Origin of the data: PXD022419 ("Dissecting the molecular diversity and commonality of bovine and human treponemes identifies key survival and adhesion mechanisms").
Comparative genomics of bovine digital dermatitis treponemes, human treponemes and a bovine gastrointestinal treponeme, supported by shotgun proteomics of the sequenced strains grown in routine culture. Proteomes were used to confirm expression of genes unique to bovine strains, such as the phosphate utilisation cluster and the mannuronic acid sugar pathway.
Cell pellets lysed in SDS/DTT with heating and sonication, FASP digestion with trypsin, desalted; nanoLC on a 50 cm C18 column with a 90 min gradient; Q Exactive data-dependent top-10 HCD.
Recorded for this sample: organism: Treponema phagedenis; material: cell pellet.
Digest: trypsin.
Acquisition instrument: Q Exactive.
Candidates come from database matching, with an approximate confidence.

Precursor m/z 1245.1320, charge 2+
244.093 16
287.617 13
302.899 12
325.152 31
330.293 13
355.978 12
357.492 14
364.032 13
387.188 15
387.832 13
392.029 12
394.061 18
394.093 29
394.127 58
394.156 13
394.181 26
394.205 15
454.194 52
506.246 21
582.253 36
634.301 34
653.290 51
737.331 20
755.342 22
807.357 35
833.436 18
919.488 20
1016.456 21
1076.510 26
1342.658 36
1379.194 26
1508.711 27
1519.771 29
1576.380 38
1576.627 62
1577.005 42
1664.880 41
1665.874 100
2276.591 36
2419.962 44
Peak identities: 506.246 = y(4); 634.301 = y(5) +Q; 1076.510 = y(9); 1664.880 = y(14); 325.152 = b(3) +(-17.03)-QVN; 454.194 = b(4) +E; 582.253 = b(5) +Q; 653.290 = b(6) +A; 387.188 = y(3)-H2O; 807.357 = b(8)-H2O
Possible identities:
* (-17.03)-QVNEQATAPLIHKDDVIQTEEK - 90%
Molecular formula: C107H173N29O39; Error: +2.0 ppm; Explained intensity: 30%; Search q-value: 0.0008; Stretches of unproven order: Q1-N3, T7-A8, P9-K13, D14-I17, T19-K22